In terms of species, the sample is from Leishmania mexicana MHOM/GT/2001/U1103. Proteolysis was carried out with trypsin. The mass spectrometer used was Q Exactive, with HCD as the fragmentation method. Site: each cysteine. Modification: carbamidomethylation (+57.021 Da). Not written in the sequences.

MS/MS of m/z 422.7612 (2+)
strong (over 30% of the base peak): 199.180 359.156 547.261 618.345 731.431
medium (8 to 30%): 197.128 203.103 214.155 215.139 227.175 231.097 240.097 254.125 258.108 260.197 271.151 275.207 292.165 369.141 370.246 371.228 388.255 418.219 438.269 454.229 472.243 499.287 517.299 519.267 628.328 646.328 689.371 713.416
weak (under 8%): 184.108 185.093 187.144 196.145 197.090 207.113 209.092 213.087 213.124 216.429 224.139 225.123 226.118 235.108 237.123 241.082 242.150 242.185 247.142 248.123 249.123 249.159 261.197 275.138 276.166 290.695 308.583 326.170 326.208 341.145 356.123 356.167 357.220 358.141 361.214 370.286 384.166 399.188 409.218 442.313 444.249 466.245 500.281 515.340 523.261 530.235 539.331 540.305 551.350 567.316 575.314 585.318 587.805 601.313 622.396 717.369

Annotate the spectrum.
| m/z | ion |
|---|---|
| 260.197 | y2 +LK |
| 388.255 | y3 +Q |
| 517.299 | y4 +E |
| 618.345 | y5 +T |
| 731.431 | y6 +L |
| 227.175 | b2 +LL |
| 585.318 | b5 +TEQ |
| 242.185 | y2-18 |
| 370.246 | y3-18 |
| 371.228 | y3-17 |
| 499.287 | y4-18 |
| 601.313 | y5-17 |
| 713.416 | y6-18 |
| 567.316 | b5-18 |
| 199.180 | a2 |
| 341.145 | int TEQ-18 |
| 359.156 | int TEQ |
| 472.243 | int LTEQ |

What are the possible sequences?
LLTEQLK 98%
Likely interfering peptide: NRFEVALYKK [z=3] - b2 271.151, y2 275.207, b3 418.219, y3 438.269, b4 547.261, y5 622.396, b5 646.328, b6 717.369